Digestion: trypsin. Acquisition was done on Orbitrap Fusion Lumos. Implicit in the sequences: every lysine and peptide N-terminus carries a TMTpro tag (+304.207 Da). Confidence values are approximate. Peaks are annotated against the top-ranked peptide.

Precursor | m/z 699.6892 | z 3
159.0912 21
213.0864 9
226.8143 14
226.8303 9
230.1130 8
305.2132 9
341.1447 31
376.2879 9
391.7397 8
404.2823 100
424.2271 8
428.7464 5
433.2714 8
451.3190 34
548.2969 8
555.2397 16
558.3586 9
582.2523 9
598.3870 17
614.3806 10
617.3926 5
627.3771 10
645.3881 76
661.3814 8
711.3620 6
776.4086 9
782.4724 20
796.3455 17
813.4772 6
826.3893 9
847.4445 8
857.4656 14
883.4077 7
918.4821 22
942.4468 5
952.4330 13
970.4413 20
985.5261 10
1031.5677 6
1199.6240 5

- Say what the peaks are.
  - y1 +K, 451.3190
- y2 +F, 598.3870
- y4 +NT, 813.4772
- b1 +Q, 433.2714
- b3 +YD, 711.3620
- b4 +D, 826.3893
- b5 +G, 883.4077
- b6 +S, 970.4413
- b6-H2O, 952.4330
- a6, 942.4468
- immonium W, 159.0912
- whole tag, 305.2132

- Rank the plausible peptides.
  QYDDGSWQNTFK [0.99]